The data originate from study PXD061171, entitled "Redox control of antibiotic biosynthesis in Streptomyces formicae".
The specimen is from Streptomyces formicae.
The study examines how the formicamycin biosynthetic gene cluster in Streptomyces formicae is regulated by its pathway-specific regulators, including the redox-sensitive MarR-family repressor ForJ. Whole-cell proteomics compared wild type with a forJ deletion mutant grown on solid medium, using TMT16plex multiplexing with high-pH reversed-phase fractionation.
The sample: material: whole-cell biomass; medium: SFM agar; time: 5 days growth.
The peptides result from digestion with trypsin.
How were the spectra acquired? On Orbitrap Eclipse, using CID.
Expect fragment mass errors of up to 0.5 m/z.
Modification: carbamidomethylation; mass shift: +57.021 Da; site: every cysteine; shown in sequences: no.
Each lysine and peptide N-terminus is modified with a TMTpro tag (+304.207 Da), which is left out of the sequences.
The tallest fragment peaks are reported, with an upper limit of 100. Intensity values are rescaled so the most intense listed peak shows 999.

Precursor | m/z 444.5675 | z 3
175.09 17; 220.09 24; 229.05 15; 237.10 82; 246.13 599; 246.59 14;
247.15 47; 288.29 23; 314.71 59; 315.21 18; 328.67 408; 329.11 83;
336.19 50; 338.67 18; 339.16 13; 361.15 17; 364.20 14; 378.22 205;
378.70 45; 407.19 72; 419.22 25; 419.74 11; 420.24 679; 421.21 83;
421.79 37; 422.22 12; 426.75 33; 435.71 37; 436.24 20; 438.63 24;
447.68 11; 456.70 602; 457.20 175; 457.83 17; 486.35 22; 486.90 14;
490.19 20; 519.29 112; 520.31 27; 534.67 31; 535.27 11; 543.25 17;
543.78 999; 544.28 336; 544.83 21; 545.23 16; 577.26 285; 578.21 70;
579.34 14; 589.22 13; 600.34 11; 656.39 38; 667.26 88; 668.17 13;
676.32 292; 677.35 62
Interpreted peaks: y4-NH3++ or y4-H2O++ 237.10 | y2 246.13 | b3++ 328.67 | b4++ 378.22 | y7++ 407.19 | b1 420.24 | b1 13C 421.21 | b5++ 421.79 | y8++ 456.70 | b6++ 486.35 | y4 490.19 | b2 519.29 | b2 13C 520.31 | b7++ 543.78 | y5 577.26 | y5 13C 578.21 | b3 656.39 | y6 676.32 | y6 13C 677.35
Peptide call: DVHVSEDAR (high, 99%)
Mass error: +0.4 ppm; Backbone bonds with an ion: 7 of 8; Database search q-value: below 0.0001; Source protein: Transposase (putative) YhgA-like domain-containing protein (KY5_3642c, A0A291QA41); Protein's organism: Streptomyces formicae; Neutral mass: 1330.681 Da